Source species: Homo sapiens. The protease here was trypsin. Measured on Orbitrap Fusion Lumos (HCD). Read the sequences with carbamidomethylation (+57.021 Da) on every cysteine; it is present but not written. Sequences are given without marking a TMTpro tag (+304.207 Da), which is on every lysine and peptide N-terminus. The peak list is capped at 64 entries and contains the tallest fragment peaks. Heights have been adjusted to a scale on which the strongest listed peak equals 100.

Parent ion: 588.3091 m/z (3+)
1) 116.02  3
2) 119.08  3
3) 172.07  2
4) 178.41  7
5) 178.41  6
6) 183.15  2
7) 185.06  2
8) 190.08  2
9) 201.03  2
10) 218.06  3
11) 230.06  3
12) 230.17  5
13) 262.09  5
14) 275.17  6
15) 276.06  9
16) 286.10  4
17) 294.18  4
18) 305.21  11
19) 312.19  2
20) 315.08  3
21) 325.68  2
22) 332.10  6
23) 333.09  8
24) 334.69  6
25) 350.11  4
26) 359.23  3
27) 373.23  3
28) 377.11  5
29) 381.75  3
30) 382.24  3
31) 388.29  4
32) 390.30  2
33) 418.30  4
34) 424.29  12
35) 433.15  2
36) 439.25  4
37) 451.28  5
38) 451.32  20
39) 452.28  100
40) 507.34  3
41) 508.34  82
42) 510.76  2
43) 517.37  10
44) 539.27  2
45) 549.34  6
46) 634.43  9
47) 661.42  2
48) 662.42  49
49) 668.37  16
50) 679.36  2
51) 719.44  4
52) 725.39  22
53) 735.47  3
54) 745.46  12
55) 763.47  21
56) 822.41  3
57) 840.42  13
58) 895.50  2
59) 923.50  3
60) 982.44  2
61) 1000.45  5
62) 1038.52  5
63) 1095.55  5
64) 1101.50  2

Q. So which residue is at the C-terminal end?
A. Lysine (K).

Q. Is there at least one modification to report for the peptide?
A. No modification to report.

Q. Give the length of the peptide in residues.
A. 10 amino acid residues.

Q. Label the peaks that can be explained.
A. y1 +K = 451.32 | y2 +G = 508.34 | y3 +C = 668.37 | y3++ = 334.69 | y4 +G = 725.39 | y5 +D = 840.42 | y6 +C = 1000.45 | y7 +T = 1101.50 | b1 +F = 452.28 | b2 +P = 549.34 | b3 +L = 662.42 | b4 +T = 763.47 | b5 +C = 923.50 | b6 +D = 1038.52 | b7 +G = 1095.55 | y5-H2O = 822.41 | y6-H2O = 982.44 | b4-H2O = 745.46 | a1 = 424.29 | a3 = 634.43 | a4 = 735.47 | a5 = 895.50 | int(GC) = 218.06 | int(TC) = 262.09 | int(CD) = 276.06 | int(PLT-H2O) = 294.18 | int(PLT) = 312.19 | int(CDG) = 333.09 | int(TCD) = 377.11 | tag ion = 305.21

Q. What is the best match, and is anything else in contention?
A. FPLTCDGCGK - 99%

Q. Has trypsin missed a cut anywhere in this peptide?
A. None present.

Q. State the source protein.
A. TNF receptor-associated factor 2 (TRAF2, Q12933), residues 185 to 194.

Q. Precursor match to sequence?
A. With a calculated m/z of 588.3086, the error comes to +0.9 ppm.